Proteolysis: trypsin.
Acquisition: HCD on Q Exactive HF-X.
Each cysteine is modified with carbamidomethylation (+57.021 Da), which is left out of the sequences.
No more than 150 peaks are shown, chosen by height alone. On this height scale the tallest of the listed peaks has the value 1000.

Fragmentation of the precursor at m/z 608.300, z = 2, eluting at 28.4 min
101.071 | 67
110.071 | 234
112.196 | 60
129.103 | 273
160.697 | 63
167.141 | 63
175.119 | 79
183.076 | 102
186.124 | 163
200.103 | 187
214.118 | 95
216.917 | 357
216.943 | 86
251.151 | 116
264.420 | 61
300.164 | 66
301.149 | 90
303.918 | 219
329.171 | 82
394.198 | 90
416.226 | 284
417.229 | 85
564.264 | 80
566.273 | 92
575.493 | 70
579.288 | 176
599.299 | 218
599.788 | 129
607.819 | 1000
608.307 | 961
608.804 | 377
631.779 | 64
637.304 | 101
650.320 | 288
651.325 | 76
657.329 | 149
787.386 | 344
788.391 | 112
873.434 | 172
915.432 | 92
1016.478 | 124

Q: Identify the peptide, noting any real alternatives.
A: AQTQHAYPGSR - 99%

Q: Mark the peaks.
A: y7 (787.386), y6 (650.320), y4 (416.226), imm H (110.071), precursor-18(2+) (599.299), b2 (200.103), y5 (579.288), precursor-17(2+) (599.788), y9 (1016.478), y7 isotope (788.391), b2-17 (183.076), b6 (637.304), b5 (566.273), y8 (915.432), y7(2+) (394.198), b3 (301.149), y4 isotope (417.229), y10-17(2+) (564.264), y1 (175.119), y6 isotope (651.325), imm Q (101.071)

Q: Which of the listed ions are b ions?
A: b2, b3, b5 and b6.

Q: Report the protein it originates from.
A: Nidogen-2 (Nid2, O88322), residues 975 to 985; the same sequence is also encoded elsewhere (other genes: 1).

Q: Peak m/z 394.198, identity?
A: At m/z 394.198 the ion is y7(2+), which denotes the last 7 residues (HAYPGSR), charge 2+.